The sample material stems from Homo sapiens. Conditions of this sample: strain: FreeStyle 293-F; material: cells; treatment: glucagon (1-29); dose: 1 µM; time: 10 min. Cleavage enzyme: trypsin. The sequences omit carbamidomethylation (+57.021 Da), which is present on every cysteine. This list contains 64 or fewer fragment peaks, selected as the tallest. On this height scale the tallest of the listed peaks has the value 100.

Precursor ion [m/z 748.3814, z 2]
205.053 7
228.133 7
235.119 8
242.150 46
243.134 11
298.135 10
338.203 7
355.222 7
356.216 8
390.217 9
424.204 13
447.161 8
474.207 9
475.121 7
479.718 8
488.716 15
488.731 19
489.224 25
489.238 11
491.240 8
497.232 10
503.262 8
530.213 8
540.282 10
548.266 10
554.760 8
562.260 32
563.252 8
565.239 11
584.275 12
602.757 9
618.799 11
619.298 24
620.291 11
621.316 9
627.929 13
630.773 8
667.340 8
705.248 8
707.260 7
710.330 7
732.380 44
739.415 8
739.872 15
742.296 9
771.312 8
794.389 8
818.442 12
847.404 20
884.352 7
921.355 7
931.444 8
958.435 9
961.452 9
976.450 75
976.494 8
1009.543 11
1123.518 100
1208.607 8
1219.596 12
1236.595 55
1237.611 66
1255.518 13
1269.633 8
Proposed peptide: HPAGQQLDEFLQL, very high
Mods: none; Molecular formula: C67H102N18O21; Matched intensity: 54%; Bonds covered: 8 of 12; Source protein: MMS19 nucleotide excision repair protein homolog (MMS19, Q96T76); Residues: 768-780; Protein's organism: Homo sapiens; Observed mass: 1494.748 Da; Specificity: one end was not made by the enzyme
Fragment assignments:
235.119 b2
491.240 b5
619.298 b6
732.380 b7
847.404 b8
424.204 b8++
976.450 b9
488.731 b9++
1123.518 b10
562.260 b10++
1236.595 b11
618.799 b11++
242.150 y2-H2O
243.134 y2-NH3
356.216 y3-NH3
474.207 b5-NH3
958.435 b9-H2O
479.718 b9-H2O++
1219.596 b11-NH3
1208.607 a11
739.872 p-NH3++